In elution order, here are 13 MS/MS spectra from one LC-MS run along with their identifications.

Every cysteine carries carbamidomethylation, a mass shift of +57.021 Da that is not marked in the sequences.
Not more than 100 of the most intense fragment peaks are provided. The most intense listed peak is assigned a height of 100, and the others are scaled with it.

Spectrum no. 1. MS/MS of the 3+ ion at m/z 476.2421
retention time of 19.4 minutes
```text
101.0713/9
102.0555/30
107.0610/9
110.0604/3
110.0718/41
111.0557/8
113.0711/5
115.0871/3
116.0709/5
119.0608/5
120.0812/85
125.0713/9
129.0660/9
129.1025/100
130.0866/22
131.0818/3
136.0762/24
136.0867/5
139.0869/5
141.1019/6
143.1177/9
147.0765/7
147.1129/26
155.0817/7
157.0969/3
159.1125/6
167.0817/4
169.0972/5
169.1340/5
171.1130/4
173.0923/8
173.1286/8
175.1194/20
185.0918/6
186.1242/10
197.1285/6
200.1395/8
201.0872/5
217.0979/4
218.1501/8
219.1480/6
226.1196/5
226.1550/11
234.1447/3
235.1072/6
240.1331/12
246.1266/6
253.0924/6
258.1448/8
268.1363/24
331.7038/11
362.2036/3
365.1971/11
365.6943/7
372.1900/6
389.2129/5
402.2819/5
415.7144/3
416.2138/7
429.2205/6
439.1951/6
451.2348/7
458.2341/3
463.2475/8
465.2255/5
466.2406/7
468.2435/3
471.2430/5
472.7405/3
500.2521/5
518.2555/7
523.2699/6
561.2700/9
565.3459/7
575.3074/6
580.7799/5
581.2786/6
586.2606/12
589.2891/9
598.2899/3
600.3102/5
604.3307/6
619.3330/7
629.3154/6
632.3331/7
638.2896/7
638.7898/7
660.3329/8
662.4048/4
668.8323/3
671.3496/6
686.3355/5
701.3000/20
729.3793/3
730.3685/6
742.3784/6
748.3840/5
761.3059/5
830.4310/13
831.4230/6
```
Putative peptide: HDSVFVAAHTSAGK
How sure: high
Alternative assignments: none
Calculated monoisotopic mass: 1425.7001 Da | Cleavages seen: 9 of 13
Peaks accounted for:
129.10,y1-18
120.08,immonium F
110.07,immonium H
147.11,y1
130.09,y1-17
586.26,b5
186.12,y2-18
173.09,y4-17^2+
258.14,y3-17
463.25,y5
439.20,b4
253.09,b2
742.38,y8
671.35,y7
600.31,y6
362.20,y4

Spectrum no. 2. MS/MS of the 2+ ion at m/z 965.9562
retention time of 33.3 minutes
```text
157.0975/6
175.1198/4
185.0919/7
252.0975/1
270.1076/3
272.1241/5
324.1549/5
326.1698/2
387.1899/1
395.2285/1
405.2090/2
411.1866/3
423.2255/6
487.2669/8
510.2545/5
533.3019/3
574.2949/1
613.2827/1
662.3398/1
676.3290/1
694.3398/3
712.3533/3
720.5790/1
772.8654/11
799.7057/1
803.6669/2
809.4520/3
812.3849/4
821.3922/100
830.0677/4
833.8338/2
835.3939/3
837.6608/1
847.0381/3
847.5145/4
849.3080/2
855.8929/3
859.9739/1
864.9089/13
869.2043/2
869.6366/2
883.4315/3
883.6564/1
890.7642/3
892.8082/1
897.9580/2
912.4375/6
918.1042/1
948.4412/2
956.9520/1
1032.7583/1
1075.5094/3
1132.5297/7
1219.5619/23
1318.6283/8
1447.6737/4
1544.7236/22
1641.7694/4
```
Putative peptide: TTSPPEVSGYSYEKTER
How sure: high
Alternative assignments: none
Calculated monoisotopic mass: 1929.8956 Da | Cleavages seen: 13 of 16 | Protein's organism: Homo sapiens
Peaks accounted for:
821.39,y14^2+
1219.56,y10
1544.72,y13
864.91,y15^2+
772.87,y13^2+
1318.63,y11
1132.53,y9
185.09,b2-18
912.44,y7
423.23,int PPEV
324.15,int PPE
272.12,b3-18
510.25,int PPEVS
1641.77,y14
175.12,y1
812.38,y14-18^2+
1447.67,y12
855.89,y15-18^2+
533.30,y4
712.35,b7
1075.51,y8
411.19,int SPPE
694.34,b7-18
405.21,y3
326.17,int PEV
613.28,b6
387.19,b4
662.34,y5
956.95,precursor-18^2+

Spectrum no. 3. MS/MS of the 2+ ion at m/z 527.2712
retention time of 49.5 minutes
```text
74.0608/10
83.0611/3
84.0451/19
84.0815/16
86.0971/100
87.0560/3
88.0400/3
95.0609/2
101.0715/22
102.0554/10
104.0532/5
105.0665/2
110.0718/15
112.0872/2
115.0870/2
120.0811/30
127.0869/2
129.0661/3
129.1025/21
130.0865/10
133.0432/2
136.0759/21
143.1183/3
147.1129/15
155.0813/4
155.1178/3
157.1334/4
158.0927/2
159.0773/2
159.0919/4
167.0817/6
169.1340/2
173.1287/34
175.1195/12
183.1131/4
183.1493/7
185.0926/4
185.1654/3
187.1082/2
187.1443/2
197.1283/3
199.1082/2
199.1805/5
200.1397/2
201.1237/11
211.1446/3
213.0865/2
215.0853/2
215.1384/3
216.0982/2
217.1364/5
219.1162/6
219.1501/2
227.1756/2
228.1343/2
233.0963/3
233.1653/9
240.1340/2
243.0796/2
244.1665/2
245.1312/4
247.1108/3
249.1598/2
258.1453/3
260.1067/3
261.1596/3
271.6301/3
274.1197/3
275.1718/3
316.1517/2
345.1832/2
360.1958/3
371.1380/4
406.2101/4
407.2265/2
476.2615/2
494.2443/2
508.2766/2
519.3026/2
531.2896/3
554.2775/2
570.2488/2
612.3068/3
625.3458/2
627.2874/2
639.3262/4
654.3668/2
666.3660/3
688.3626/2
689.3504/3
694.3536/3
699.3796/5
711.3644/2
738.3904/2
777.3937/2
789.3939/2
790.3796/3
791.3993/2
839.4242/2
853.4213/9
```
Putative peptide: TVDVYFGPR
How sure: high
Alternative assignments: none
Calculated monoisotopic mass: 1052.5291 Da | Cleavages seen: 5 of 8
Peaks accounted for:
173.13,a2
120.08,immonium F
136.08,immonium Y
175.12,y1
201.12,b2
74.06,a1
853.42,y7
183.11,b2-18
639.33,y5
88.04,immonium D
738.39,y6
316.15,b3
476.26,y4
112.09,immonium R-17
158.09,y1-17

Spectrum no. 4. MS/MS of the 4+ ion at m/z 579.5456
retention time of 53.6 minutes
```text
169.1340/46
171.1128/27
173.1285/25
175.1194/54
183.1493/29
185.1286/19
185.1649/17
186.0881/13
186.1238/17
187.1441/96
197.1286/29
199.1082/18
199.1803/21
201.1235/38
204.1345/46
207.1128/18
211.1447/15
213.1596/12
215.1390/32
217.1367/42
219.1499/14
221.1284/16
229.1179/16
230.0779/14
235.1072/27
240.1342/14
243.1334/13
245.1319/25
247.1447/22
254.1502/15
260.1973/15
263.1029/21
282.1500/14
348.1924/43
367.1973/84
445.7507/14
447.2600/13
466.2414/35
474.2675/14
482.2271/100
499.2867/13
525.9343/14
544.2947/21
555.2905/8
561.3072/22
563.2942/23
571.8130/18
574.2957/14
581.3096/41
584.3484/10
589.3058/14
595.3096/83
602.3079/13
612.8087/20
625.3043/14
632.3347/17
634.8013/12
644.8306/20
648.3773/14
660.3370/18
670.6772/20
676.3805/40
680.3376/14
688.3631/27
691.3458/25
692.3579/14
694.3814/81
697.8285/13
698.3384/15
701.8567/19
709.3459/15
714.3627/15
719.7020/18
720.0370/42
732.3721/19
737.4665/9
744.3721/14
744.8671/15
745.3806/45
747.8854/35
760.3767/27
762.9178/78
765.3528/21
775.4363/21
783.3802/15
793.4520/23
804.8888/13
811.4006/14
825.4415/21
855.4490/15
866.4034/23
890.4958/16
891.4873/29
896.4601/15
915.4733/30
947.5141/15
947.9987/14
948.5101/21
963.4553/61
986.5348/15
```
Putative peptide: GTFDNAETKKEFGPVVIDYGK
How sure: high
Alternative assignments: none
Calculated monoisotopic mass: 2314.1481 Da | Cleavages seen: 12 of 20
Peaks accounted for:
482.23,y4
367.20,y3
595.31,y5
694.38,y6
204.13,y2
720.04,y19^3+ iso1
793.45,y7
775.44,y7-18
670.68,y18^3+
719.70,y19^3+
186.12,y2-18
632.33,y17^3+
890.50,y8
947.51,y9
254.15,int GPV
855.45,y15^2+
474.27,y9^2+
574.30,b16^3+
948.00,y17^2+
811.40,b15^2+
445.75,y8^2+

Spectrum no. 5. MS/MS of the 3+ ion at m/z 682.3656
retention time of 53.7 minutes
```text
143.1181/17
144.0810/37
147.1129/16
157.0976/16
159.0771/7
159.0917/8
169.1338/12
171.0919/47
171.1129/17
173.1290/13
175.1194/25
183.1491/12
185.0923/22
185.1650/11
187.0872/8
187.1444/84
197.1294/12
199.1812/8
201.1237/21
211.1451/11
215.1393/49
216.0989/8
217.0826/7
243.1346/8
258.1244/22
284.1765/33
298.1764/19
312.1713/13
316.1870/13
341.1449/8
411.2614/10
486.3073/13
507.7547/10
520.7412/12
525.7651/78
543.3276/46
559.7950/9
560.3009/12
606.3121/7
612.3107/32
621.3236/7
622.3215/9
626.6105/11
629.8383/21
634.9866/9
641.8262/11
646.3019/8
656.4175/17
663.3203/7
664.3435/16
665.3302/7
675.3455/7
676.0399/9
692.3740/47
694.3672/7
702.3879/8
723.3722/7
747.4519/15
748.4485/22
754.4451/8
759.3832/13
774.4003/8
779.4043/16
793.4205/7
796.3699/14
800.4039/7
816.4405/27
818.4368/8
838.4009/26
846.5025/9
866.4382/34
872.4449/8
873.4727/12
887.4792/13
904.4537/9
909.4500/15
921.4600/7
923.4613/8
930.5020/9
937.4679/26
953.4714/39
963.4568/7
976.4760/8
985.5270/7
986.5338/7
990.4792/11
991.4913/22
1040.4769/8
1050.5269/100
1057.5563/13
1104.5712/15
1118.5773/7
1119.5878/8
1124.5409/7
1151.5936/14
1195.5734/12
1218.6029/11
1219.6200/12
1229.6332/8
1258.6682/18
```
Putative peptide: ILREIESTDTACIGPTLR
How sure: fairly high
Alternative assignments: none
Calculated monoisotopic mass: 2044.0623 Da | Cleavages seen: 8 of 17
Peaks accounted for:
543.33,y5
816.44,y7
175.12,y1
656.42,y6
1057.56,b9
887.48,y8
486.31,y4
199.18,a2
1229.63,b11
754.45,b6
606.31,b11-18^2+

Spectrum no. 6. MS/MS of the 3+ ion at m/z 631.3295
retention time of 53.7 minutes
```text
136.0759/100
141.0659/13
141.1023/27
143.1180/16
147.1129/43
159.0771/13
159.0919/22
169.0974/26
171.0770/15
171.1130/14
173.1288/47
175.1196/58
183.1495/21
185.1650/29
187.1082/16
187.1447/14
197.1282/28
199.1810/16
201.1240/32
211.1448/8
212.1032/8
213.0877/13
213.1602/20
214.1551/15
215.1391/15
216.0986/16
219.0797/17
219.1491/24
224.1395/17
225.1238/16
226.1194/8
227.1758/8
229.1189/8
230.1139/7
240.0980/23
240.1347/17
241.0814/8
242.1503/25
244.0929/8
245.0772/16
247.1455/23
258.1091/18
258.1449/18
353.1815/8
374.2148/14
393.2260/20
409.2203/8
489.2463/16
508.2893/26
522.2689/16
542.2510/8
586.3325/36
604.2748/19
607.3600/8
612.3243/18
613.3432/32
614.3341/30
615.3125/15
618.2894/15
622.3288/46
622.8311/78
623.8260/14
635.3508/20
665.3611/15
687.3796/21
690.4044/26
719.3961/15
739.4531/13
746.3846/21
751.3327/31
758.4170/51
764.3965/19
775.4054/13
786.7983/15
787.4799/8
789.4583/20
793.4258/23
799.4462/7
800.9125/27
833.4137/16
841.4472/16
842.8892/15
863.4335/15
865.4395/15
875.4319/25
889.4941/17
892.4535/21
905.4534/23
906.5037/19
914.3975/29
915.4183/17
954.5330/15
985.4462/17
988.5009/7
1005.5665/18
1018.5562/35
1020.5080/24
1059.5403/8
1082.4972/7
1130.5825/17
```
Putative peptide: YKDEILAALEKDEQAR
How sure: high
Alternative assignments: none
Calculated monoisotopic mass: 1890.9687 Da | Cleavages seen: 10 of 15 | Protein's organism: Homo sapiens
Peaks accounted for:
136.08,immonium Y
175.12,y1
622.33,y11^2+
800.91,y14^2+
875.43,y7
746.38,y6
1130.58,y10
618.29,y5
374.21,y3
1059.54,y9
988.50,y8

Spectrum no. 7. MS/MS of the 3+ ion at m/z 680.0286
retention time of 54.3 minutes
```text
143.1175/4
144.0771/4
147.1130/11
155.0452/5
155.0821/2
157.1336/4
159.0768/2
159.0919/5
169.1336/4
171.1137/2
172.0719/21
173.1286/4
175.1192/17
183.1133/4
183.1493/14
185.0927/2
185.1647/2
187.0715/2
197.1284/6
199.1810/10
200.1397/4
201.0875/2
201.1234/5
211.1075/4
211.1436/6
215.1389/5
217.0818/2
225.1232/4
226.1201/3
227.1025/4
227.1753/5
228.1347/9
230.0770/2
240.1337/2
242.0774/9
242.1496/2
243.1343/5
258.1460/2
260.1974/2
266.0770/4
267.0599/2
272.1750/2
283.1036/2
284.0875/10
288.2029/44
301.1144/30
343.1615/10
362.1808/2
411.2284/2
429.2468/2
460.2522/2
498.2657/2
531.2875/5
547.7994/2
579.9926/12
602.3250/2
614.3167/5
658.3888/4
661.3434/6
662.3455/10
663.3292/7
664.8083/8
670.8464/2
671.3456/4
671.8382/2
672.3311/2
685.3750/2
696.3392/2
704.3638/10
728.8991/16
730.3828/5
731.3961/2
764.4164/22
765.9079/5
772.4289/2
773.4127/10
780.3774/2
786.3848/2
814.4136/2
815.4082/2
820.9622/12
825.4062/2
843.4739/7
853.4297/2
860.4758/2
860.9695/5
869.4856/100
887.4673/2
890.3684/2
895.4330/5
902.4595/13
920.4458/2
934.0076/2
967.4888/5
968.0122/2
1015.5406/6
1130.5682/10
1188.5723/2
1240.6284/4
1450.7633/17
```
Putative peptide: NGEPLASQNRVEVLAGDLR
How sure: high
Alternative assignments: none
Calculated monoisotopic mass: 2037.0603 Da | Cleavages seen: 10 of 18
Peaks accounted for:
869.49,y16^2+
288.20,y2
301.11,b3
764.42,y14^2+
172.07,b2
175.12,y1
728.90,y13^2+
183.15,int PL-28
579.99,y16^3+
820.96,y15^2+
284.09,b3-17
211.14,int PL
155.05,b2-17
860.97,y16-17^2+
531.29,y5
144.08,a2
227.10,int EP
242.15,int LAG
187.07,int GE
460.25,y4
685.38,y12^2+
159.08,int AS
283.10,b3-18
860.48,y16-18^2+
934.01,y17^2+

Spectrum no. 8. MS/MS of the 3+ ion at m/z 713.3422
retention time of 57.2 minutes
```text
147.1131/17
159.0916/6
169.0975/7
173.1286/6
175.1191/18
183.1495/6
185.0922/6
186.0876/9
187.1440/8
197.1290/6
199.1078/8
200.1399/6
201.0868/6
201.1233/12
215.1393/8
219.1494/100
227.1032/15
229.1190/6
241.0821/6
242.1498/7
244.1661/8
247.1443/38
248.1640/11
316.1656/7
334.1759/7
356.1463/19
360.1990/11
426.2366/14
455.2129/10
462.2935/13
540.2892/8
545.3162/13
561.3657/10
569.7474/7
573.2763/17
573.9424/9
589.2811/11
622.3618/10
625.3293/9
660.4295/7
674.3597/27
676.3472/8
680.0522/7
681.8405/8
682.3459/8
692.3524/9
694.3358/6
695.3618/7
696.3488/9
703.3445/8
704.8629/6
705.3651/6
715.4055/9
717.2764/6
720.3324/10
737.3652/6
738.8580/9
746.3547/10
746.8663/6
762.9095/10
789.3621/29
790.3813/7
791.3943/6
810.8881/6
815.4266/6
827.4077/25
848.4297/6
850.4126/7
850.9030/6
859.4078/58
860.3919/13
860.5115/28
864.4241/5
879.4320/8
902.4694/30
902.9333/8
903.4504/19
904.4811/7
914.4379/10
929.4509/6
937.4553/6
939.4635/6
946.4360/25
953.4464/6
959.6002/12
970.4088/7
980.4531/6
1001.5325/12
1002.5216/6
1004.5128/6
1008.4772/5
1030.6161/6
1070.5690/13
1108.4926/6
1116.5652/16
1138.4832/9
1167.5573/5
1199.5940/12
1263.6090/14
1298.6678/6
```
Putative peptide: FVSSPEEVM(+15.99)DVIDEGKANR
How sure: high
Alternative assignments: none
Calculated monoisotopic mass: 2136.9997 Da | Cleavages seen: 14 of 18
Peaks accounted for:
219.15,a2
859.41,y15^2+
247.14,b2
902.47,y8
674.36,y6
946.44,y17^2+
827.41,y15-64^2+
356.15,int PEE
175.12,y1
1116.57,y10
1263.61,y11
545.32,y5
1001.53,y9
360.20,y3
455.21,int PEEV
746.35,y13^2+
914.44,y17-64^2+
902.93,y16^2+
682.35,y12^2+ iso1
681.84,y12^2+
316.17,b3-18
334.18,b3
850.90,y15-17^2+
1298.67,y12-64
717.28,int PEEVM(+15.99)D
810.89,y14^2+

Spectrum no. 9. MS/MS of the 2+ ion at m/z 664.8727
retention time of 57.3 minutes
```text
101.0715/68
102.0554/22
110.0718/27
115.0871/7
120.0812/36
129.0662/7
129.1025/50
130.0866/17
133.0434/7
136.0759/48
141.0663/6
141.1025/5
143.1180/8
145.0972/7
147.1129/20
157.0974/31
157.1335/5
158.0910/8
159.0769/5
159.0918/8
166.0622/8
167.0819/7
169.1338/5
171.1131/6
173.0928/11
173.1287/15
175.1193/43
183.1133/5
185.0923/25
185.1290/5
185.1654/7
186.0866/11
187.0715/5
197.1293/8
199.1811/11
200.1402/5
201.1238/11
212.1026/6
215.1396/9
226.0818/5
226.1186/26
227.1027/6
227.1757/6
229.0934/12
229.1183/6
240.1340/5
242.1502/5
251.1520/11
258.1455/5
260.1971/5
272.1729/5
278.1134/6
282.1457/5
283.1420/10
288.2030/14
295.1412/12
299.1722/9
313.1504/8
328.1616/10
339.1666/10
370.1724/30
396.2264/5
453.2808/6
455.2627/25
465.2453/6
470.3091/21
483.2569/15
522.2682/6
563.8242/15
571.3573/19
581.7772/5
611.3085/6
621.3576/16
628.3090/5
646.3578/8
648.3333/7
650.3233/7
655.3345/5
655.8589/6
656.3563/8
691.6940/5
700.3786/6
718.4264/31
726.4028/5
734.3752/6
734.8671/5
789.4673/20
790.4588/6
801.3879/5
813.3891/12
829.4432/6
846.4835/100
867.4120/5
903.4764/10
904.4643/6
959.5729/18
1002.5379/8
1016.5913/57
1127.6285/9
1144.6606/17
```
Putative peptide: SPQGLGAFTPVVR
How sure: high
Alternative assignments: none
Calculated monoisotopic mass: 1327.7248 Da | Cleavages seen: 10 of 12 | Protein's organism: Homo sapiens
Peaks accounted for:
846.48,y8
101.07,immonium Q
1016.59,y10
175.12,y1
120.08,immonium F
718.43,y6
157.10,a2
370.17,b4
226.12,int PQ
185.09,b2
455.26,a5
470.31,y4
789.47,y7
571.36,y5
959.57,y9
621.36,y12^2+
563.82,y11-18^2+
483.26,b5
295.14,b3-18
186.09,int QG
283.14,int PQG
1127.63,y11-17
299.17,int QGL
143.12,int GL-28
197.13,int PV
313.15,b3
158.09,y1-17
656.36,precursor-17^2+
167.08,b2-18
129.07,int GA
465.25,b5-18
171.11,int GL
522.27,b6-18
453.28,y4-17
655.86,precursor-18^2+
242.15,int LGA
396.23,int PQGL
169.13,int PV-28

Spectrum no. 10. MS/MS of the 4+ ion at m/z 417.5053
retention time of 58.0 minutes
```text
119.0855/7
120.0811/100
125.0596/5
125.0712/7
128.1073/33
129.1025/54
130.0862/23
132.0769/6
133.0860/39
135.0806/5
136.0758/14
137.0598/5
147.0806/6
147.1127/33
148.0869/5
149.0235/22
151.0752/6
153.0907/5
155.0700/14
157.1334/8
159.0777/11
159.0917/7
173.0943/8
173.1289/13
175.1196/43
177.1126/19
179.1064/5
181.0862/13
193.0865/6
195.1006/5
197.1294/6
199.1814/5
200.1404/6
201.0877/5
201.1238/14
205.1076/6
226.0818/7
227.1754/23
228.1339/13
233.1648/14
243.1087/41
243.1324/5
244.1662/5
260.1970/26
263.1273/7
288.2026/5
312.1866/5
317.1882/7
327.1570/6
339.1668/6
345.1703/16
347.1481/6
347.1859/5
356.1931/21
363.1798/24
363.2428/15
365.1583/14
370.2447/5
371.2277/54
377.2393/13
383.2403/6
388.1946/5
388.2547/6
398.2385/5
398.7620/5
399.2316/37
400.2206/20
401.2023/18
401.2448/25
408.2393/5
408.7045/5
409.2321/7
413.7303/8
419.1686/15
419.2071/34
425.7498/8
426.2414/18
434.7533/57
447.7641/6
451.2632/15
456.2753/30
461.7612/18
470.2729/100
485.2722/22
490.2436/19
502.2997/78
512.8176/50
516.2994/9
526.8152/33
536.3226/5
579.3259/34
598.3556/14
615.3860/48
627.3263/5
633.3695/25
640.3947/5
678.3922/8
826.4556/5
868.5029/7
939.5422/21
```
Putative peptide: KLRQNLDALLNQLK
How sure: high
Alternative assignments: none
Calculated monoisotopic mass: 1665.9890 Da | Cleavages seen: 9 of 13 | Protein's organism: Homo sapiens
Peaks accounted for:
470.27,b8^2+
502.30,y4
434.75,b7^2+
129.10,y1-18
371.23,y3-17
615.39,y5
526.82,b9^2+
147.11,y1
260.20,y2
130.09,y1-17
485.27,y4-17
939.54,b8
356.19,int QNL
461.76,b8-17^2+
426.24,b7-17^2+
598.36,y5-17
377.24,b6^2+
425.75,b7-18^2+
868.50,b7
388.25,y3
312.19,b5-17^2+
640.39,b5
370.24,y3-18

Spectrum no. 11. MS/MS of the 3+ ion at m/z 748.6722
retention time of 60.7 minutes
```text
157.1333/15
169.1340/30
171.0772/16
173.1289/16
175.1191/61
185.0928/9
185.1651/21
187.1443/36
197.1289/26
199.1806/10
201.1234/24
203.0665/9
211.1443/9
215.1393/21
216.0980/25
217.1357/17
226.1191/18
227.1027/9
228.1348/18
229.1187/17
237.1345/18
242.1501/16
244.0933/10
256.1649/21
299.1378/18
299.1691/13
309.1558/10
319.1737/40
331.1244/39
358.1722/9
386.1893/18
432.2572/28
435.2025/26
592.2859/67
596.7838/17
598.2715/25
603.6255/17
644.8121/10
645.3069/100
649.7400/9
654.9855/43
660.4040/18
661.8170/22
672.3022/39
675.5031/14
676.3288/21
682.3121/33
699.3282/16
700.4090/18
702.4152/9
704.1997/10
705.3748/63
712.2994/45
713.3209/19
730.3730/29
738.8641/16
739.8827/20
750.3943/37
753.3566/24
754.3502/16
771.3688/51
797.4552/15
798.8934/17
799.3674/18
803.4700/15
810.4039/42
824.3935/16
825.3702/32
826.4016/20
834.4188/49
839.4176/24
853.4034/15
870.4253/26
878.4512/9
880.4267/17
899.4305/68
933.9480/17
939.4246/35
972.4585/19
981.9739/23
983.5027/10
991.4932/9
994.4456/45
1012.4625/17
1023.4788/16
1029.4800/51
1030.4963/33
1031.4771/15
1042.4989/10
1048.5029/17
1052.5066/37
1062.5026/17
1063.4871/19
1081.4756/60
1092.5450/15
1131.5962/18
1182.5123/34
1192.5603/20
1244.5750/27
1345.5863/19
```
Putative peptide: VPVESCVQYTSCELCLGSR
How sure: fairly high
Alternative assignments: none
Calculated monoisotopic mass: 2243.0021 Da | Cleavages seen: 13 of 18
Peaks accounted for:
899.43,b8
592.29,y5
705.37,y6
175.12,y1
1081.48,y9
771.37,b7
834.42,y7
994.45,y8
319.17,y3
672.30,b6
1182.51,y10
169.13,a2
432.26,y4
197.13,b2
753.36,b7-18
1345.59,y11
1062.50,b9

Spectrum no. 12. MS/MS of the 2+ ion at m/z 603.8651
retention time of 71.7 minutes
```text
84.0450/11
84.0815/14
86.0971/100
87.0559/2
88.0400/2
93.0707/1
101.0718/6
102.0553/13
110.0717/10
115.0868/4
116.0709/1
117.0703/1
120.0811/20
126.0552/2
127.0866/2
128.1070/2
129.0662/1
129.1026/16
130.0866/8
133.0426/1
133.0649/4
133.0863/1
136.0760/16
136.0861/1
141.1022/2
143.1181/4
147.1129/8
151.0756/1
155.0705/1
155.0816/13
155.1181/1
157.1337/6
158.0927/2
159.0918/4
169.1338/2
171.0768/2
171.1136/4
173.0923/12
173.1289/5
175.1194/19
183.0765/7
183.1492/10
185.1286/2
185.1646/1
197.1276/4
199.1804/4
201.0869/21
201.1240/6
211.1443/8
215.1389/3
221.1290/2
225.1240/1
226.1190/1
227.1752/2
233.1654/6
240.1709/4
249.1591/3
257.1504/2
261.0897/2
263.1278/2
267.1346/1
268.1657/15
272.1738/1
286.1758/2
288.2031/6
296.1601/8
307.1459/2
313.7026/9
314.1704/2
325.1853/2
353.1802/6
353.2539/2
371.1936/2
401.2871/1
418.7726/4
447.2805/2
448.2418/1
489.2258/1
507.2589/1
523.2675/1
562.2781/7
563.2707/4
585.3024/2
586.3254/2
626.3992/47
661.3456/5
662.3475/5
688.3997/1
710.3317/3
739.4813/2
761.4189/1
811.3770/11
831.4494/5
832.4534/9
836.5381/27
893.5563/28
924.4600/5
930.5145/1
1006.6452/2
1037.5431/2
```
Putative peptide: EALGPLPQLLR
How sure: high
Alternative assignments: none
Calculated monoisotopic mass: 1205.7132 Da | Cleavages seen: 8 of 10 | Protein's organism: Homo sapiens
Peaks accounted for:
86.10,immonium L/I
626.40,y5
893.56,y8
836.54,y7
201.09,b2
175.12,y1
268.17,int LGP
102.06,a1
155.08,int GP
173.09,a2
84.05,immonium E-18
183.15,int PL-28
313.70,y5^2+
211.14,int PL
296.16,b3-18
183.08,b2-18
101.07,immonium Q
157.13,int AL-28
288.20,y2
353.18,b4-18
418.77,y7^2+
171.11,int LG
143.12,int LG-28
199.18,int LL-28
286.18,a3
185.13,int AL
227.18,int LL
739.48,y6
447.28,y8^2+
1006.65,y9
314.17,b3
127.09,int GP-28
158.09,y1-17
371.19,b4
226.12,int PQ
401.29,y3

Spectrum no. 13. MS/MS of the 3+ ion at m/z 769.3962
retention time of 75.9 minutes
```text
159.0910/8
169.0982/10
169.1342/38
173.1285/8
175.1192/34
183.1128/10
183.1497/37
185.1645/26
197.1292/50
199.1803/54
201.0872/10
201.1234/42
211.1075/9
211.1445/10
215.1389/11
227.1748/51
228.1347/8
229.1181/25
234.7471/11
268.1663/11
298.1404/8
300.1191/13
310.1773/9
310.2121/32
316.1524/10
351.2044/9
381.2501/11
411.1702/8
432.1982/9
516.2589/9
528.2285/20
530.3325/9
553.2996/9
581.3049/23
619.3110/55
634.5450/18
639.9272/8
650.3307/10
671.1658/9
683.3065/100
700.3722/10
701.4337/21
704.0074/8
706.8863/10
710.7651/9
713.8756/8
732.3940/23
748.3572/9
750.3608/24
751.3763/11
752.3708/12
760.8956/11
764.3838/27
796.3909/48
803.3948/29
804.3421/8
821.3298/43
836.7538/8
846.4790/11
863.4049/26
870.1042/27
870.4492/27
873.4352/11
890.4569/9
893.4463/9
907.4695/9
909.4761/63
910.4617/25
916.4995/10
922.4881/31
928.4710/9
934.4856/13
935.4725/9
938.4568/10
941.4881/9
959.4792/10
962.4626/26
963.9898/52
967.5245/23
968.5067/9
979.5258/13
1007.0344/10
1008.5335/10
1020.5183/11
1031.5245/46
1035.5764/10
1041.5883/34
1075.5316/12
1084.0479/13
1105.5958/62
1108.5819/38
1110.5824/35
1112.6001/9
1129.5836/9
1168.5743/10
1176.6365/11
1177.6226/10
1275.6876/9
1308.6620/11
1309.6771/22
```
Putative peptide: EVTDTQM(+15.99)PLVAPVILPEM(+15.99)YK
How sure: high
Alternative assignments: none
Calculated monoisotopic mass: 2305.1586 Da | Cleavages seen: 10 of 19
Peaks accounted for:
683.31,y5
909.48,y7
1105.60,y9
619.31,y5-64
796.39,y6
821.33,b7
201.12,a2
310.21,int PLV
922.49,y16-18^2+
229.12,b2
732.39,y6-64
528.23,b5-18
381.25,int PLVA
268.17,int VAP
1176.64,y10
1008.53,y8
316.15,int VTD
553.30,y9^2+
211.11,b2-18
310.18,y2
1275.69,y11
298.14,int VTD-18

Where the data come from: Species listed for the study: Homo sapiens and Mus musculus. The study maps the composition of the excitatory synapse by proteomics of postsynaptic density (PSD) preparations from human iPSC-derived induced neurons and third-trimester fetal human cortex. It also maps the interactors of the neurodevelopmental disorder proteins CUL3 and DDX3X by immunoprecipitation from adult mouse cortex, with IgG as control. PSD fractionation (sucrose/Triton/deoxycholate) or antibody immunoprecipitation from cortex lysate; SDS-PAGE, gel slices trypsin-digested, peptides extracted, stage-tip desalting; nanoLC (EASY-nLC1200) on Q Exactive Plus Orbitrap. Digest: trypsin. Frag. method: HCD.